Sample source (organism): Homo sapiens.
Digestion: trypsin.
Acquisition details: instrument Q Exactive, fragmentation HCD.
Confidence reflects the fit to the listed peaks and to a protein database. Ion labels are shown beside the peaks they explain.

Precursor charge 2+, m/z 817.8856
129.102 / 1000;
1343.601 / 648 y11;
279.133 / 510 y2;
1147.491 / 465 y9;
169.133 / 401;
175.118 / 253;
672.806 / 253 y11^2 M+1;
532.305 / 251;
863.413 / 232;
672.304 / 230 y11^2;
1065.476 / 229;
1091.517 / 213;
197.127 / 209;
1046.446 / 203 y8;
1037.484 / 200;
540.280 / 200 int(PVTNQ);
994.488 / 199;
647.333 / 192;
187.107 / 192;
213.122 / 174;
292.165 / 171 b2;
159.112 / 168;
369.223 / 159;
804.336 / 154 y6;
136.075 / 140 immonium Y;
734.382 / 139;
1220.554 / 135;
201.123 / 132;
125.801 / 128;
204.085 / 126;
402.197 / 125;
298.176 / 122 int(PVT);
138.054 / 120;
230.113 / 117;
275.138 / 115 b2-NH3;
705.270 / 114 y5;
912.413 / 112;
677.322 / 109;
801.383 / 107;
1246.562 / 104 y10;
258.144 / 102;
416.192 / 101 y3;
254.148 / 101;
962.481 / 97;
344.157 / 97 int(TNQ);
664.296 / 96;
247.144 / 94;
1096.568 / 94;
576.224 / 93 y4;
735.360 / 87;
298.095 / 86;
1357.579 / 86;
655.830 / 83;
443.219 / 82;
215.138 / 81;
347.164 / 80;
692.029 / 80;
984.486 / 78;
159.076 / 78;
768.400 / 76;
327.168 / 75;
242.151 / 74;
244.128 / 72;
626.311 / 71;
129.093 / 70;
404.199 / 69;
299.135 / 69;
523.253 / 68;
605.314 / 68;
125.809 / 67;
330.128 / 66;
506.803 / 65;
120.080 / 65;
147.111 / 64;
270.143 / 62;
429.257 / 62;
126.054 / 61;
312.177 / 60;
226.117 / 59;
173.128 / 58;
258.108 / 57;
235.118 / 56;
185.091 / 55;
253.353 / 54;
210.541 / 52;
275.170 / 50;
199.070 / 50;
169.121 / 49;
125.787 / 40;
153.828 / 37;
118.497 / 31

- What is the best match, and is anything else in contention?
  YKPVTNQVEC(+57.02)HPY, probability 99%

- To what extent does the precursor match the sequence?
  Theoretical m/z 817.8852; mass error +0.5 ppm.

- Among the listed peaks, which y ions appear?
  y2, y3, y4, y5, y6, y8, y9, y10 and y11.

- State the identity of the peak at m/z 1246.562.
  For m/z 1246.562, the assignment is y10: the last 10 residues (VTNQVECHPY), charge 1+.